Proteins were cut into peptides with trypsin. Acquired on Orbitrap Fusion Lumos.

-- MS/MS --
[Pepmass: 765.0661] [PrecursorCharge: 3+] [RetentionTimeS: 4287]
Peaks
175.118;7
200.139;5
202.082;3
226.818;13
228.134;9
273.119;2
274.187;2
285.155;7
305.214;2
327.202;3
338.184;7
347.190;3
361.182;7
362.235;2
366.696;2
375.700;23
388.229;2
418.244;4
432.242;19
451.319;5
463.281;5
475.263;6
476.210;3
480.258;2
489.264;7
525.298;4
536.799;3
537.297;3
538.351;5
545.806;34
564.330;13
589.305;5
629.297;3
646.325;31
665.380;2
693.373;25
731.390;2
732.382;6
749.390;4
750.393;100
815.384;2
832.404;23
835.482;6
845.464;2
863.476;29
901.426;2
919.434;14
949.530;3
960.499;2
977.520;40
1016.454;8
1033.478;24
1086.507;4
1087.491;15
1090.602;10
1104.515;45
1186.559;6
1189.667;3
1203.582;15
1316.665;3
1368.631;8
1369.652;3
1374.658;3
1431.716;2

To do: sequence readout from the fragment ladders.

The precursor's neutral mass is 2292.176 Da, given m/z 765.0661 and charge 3+.

Start at 19.018 (water plus a proton) and follow the y series from the C-terminus:
y1 175.118: +156.100 = R
y2 274.187: +99.069 = V
y3 388.229: +114.042 = N
y4 475.263: +87.034 = S
y5 589.305: +114.042 = N
y6 646.325: +57.020 = G
y7 832.404: +186.079 = W
y8 919.434: +87.030 = S
y9 1033.478: +114.044 = N
y10 1104.515: +71.037 = A
y11 1203.582: +99.067 = V
y12 1316.665: +113.083 = L/I
Remainder from the last y ion to MH+: 976.52 = a gap (residues unknown)

The b-ion series, read from the N-terminus, with a start of 1.007 (one proton):
b1 362.235: +361.228 = G with the terminal +304.21
b2 463.281: +101.046 = T
b3 564.330: +101.049 = T
b4 693.373: +129.043 = E
b5 750.393: +57.020 = G
b6 863.476: +113.083 = L/I
b7 977.520: +114.044 = N
b8 1090.602: +113.082 = L/I
b9 1189.667: +99.065 = V

matched_peptide = [TMTpro]-GTTEGINLVANSWGNSNVR; calculated_mass = 2292.178 Da. Telling L from I takes more than these masses.

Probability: 0.99
Peak identities: {"175.118": "y1+", "200.139": "internal IN-CO", "202.082": "internal NS", "228.134": "internal IN", "273.119": "internal ANS", "274.187": "y2+", "285.155": "internal GIN", "305.214": "intact tag", "327.202": "internal NLV", "362.235": "b1+", "388.229": "y3+", "463.281": "b2+", "475.263": "y4+", "564.330": "b3+", "589.305": "y5+", "629.297": "y6-NH3+", "646.325": "y6+", "665.380": "a4+", "693.373": "b4+", "732.382": "b5-H2O+", "750.393": "b5+", "815.384": "y7-NH3+", "832.404": "y7+", "835.482": "a6+", "845.464": "b6-H2O+", "863.476": "b6+", "901.426": "y8-H2O+", "919.434": "y8+", "949.530": "a7+", "960.499": "b7-NH3+", "977.520": "b7+", "1016.454": "y9-NH3+", "1033.478": "y9+", "1086.507": "y10-H2O+", "1087.491": "y10-NH3+", "1090.602": "b8+", "1104.515": "y10+", "1186.559": "y11-NH3+", "1189.667": "b9+", "1203.582": "y11+", "1316.665": "y12+"}